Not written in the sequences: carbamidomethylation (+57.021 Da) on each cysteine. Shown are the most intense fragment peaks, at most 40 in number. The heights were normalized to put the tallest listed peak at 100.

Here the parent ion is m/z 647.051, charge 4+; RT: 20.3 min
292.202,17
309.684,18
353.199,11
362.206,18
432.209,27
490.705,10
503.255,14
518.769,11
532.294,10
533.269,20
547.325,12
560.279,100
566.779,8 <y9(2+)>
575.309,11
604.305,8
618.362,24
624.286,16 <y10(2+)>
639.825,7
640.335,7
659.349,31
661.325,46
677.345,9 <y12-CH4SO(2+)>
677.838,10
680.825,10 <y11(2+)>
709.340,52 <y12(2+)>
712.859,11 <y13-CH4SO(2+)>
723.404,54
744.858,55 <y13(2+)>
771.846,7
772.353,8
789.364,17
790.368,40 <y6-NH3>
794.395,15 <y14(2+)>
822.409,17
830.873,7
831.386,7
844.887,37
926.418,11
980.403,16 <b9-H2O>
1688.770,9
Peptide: VADTM(+15.99)ESFTVAGIDSTHDEM(+15.99)LRK [0.90]
Mods: oxidation on M5 and oxidation on M20 | Formula: C107H173N29O41S2 | Calculated monoisotopic mass: 2584.1785 Da | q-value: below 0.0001

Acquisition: The sample comes from Myxococcus xanthus. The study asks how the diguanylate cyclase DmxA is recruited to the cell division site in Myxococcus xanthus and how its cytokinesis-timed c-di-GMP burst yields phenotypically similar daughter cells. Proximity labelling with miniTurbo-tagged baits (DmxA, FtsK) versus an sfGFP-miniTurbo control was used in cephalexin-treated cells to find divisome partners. Conditions of this sample: material: cells; treatment: biotin 100 µM and cephalexin 35 µg/ml; time: 4 h; medium: 1% CTT liquid medium; extract: streptavidin enrichment of biotinylated proteins, on-bead tryptic digest. The proteins were cleaved with trypsin. Instrument: Orbitrap Exploris 480 (fragmentation by HCD).